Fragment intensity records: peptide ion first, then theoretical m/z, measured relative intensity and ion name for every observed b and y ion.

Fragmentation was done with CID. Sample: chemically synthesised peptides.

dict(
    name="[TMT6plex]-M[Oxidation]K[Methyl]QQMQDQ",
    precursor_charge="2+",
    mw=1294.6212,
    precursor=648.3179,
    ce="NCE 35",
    data={262.103: (14, "y2"), 388.220: (4, "b4^2"), 390.162: (20, "y3"), 453.741: (20, "b5^2"), 517.770: (57, "b6^2"), 519.316: (45, "b2"), 521.202: (34, "y4"), 575.283: (100, "b7^2"), 649.261: (4, "y5"), 775.433: (41, "b4"), 777.320: (25, "y6"), 906.474: (49, "b5"), 919.430: (1, "y7"), 1034.532: (32, "b6"), 1149.559: (13, "b7")}
)

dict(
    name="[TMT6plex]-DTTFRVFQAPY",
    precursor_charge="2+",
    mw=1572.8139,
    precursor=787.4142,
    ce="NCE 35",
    data={279.134: (26, "y2"), 345.197: (23, "b1"), 350.171: (6, "y3"), 425.735: (9, "b5^2"), 446.245: (6, "b2"), 475.269: (5, "b6^2"), 478.230: (1, "y4"), 547.292: (7, "b3"), 548.803: (9, "b7^2"), 564.795: (2, "y9^2"), 612.832: (99, "b8^2"), 615.319: (4, "y10^2"), 625.298: (4, "y5"), 648.351: (100, "b9^2"), 694.361: (13, "b4"), 696.877: (35, "b10^2"), 724.366: (3, "y6"), 850.462: (5, "b5"), 880.468: (5, "y7"), 949.530: (4, "b6"), 1027.536: (6, "y8"), 1096.599: (9, "b7"), 1128.584: (7, "y9"), 1224.657: (13, "b8"), 1229.631: (25, "y10"), 1295.695: (36, "b9")}
)

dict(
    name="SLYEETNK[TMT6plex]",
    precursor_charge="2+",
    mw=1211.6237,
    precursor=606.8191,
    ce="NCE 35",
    data={201.123: (3, "b2"), 360.708: (1, "y4^2"), 364.187: (12, "b3"), 376.276: (47, "y1"), 425.229: (4, "y5^2"), 490.319: (51, "y2"), 493.229: (17, "b4"), 506.761: (100, "y6^2"), 563.303: (8, "y7^2"), 591.366: (68, "y3"), 622.272: (17, "b5"), 720.409: (36, "y4"), 723.320: (20, "b6"), 837.362: (10, "b7"), 849.452: (30, "y5"), 1012.515: (7, "y6")}
)

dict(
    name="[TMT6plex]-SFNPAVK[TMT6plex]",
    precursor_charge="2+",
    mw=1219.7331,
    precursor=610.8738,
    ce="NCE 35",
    data={317.202: (21, "b1"), 322.221: (2, "y4^2"), 376.276: (59, "y1"), 464.271: (27, "b2"), 475.344: (24, "y2"), 546.381: (11, "y3"), 578.314: (99, "b3"), 643.434: (100, "y4"), 675.366: (5, "b4"), 746.403: (24, "b5"), 757.477: (29, "y5"), 845.472: (39, "b6"), 904.545: (22, "y6")}
)

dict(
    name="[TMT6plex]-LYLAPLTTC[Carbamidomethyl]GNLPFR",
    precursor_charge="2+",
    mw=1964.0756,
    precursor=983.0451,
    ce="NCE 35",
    data={343.254: (19, "b1"), 419.240: (4, "y3"), 506.318: (38, "b2"), 532.324: (1, "y4"), 619.402: (49, "b3"), 646.367: (1, "y5"), 690.439: (62, "b4"), 703.389: (2, "y6"), 787.492: (1, "b5"), 863.419: (3, "y7"), 900.576: (6, "b6"), 964.467: (6, "y8"), 1001.623: (2, "b7"), 1065.515: (7, "y9"), 1102.671: (2, "b8"), 1178.599: (2, "y10"), 1262.702: (1, "b9"), 1275.651: (100, "y11"), 1319.723: (1, "b10"), 1346.688: (39, "y12"), 1433.766: (3, "b11"), 1459.773: (16, "y13"), 1546.850: (7, "b12"), 1622.836: (18, "y14"), 1790.971: (1, "b14")}
)

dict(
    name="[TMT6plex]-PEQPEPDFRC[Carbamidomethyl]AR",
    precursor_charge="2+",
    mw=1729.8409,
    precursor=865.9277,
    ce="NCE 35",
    data={406.187: (3, "y3"), 456.266: (25, "b2"), 461.222: (2, "y7^2"), 562.288: (2, "y4"), 584.324: (26, "b3"), 638.299: (4, "y10^2"), 663.338: (3, "b9^2"), 681.377: (3, "b4"), 709.356: (61, "y5"), 743.353: (1, "b10^2"), 778.872: (21, "b11^2"), 810.419: (50, "b5"), 824.383: (7, "y6"), 921.436: (20, "y7"), 1022.499: (100, "b7"), 1147.531: (8, "y9"), 1169.568: (2, "b8"), 1275.590: (3, "y10"), 1325.669: (2, "b9"), 1556.736: (5, "b11")}
)

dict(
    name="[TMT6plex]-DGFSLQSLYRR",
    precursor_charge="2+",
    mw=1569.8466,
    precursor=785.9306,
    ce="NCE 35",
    data={345.197: (5, "b1"), 613.836: (100, "y10^2"), 636.319: (1, "b4"), 694.399: (2, "y5"), 698.875: (11, "b10^2"), 749.403: (3, "b5"), 877.462: (1, "b6"), 1077.578: (1, "b8"), 1226.664: (6, "y10"), 1240.641: (2, "b9"), 1396.742: (15, "b10")}
)

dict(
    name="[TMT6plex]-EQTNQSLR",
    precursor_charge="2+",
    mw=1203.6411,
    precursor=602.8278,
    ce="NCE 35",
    data={175.119: (14, "y1"), 288.203: (20, "y2"), 309.172: (3, "y5^2"), 359.213: (64, "b1"), 359.696: (11, "y6^2"), 375.235: (17, "y3"), 423.725: (7, "y7^2"), 487.271: (91, "b2"), 503.294: (22, "y4"), 588.319: (42, "b3"), 617.337: (24, "y5"), 702.362: (46, "b4"), 718.384: (45, "y6"), 830.421: (70, "b5"), 846.443: (100, "y7"), 917.453: (65, "b6"), 1030.537: (73, "b7")}
)

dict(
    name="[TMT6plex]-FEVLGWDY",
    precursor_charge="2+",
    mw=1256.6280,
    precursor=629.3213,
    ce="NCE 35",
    data={182.081: (3, "y1"), 297.108: (54, "y2"), 377.239: (1, "b1"), 483.187: (7, "y3"), 506.281: (4, "b2"), 540.209: (15, "y4"), 605.350: (24, "b3"), 653.293: (12, "y5"), 718.434: (37, "b4"), 752.361: (3, "y6"), 775.455: (22, "b5"), 961.534: (100, "b6"), 1076.561: (21, "b7")}
)

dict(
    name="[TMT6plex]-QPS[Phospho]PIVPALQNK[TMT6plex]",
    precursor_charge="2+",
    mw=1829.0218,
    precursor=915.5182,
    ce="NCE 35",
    data={358.229: (45, "b1"), 376.276: (14, "y1"), 450.279: (3, "y6^2"), 455.282: (1, "b2"), 490.319: (5, "y2"), 604.882: (1, "y9^2"), 618.377: (5, "y3"), 622.280: (3, "b3"), 688.381: (10, "y10^2"), 719.333: (2, "b4"), 731.461: (6, "y4"), 736.907: (5, "y11^2"), 802.498: (5, "y5"), 832.417: (9, "b5"), 899.551: (50, "y6"), 931.485: (18, "b6"), 998.620: (12, "y7"), 1099.575: (2, "b8"), 1208.756: (100, "y9"), 1212.659: (2, "b9"), 1340.718: (2, "b10"), 1375.755: (19, "y10"), 1454.761: (4, "b11"), 1472.807: (28, "y11")}
)

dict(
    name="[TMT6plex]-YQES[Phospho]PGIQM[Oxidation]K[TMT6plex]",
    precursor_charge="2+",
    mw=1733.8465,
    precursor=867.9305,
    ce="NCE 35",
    data={376.276: (12, "y1"), 393.234: (6, "b1"), 459.768: (5, "y6^2"), 521.292: (10, "b2"), 523.311: (5, "y2"), 543.267: (2, "y7^2"), 650.335: (22, "b3"), 651.370: (24, "y3"), 764.454: (5, "y4"), 817.333: (5, "b4"), 821.475: (5, "y5"), 918.528: (100, "y6"), 971.407: (3, "b6"), 1084.491: (15, "b7"), 1085.526: (14, "y7"), 1212.550: (5, "b8"), 1214.569: (4, "y8"), 1359.585: (3, "b9")}
)